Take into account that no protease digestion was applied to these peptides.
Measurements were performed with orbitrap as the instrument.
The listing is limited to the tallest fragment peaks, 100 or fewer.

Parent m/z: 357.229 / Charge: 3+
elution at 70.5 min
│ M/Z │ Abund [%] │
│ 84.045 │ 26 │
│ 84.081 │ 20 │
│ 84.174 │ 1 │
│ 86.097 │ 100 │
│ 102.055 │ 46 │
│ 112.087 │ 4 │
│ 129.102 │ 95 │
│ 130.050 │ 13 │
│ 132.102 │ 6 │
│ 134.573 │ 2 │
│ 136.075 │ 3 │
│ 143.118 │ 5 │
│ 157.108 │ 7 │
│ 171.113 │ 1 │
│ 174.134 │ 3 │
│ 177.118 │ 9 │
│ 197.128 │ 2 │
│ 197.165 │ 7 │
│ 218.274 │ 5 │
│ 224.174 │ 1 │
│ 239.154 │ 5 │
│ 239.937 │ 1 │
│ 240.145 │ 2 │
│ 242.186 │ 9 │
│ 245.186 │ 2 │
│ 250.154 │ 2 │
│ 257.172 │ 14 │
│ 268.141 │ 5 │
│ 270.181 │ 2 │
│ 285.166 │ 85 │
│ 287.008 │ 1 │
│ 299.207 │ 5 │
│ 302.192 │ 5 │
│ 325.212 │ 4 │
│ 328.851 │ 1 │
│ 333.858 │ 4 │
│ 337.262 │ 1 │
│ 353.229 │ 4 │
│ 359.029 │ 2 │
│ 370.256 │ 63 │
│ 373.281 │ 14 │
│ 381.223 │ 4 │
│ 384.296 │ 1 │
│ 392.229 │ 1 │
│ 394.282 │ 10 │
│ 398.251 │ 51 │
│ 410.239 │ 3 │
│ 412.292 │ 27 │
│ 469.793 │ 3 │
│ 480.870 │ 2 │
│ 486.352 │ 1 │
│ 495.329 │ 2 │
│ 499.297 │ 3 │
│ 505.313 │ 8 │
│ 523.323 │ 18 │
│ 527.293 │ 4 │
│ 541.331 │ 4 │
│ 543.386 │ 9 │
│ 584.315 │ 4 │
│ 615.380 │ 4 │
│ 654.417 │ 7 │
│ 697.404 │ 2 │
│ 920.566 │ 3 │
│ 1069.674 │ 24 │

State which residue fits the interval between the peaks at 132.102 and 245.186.
That is a gap of 113.084, so it matches leucine or isoleucine (L/I) (residue mass 113.084).

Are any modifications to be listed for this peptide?
Negative.

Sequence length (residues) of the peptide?
Its length is 9 residues.

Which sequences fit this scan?
RQIEGLKLL - 99%

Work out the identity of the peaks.
y1 132.102
y2 245.186
y3 373.281
y5 543.386
b2 285.166
b3 398.251
b4 527.293
b5 584.315
b6 697.404
b8^2+ 469.793
y6-18 654.417
b2-17 268.141
b2-17^2+ 134.573
b3-17 381.223
b8-18 920.566
a2 257.172
a3 370.256
a4 499.297
prec 1069.674
internal GL-28 143.118
internal GL 171.113
internal LK 242.186
internal GLK 299.207
internal GLKL 412.292
imm. E-18 84.045
imm. K-17 84.081
imm. L/I 86.097
imm. E 102.055
imm. R-17 112.087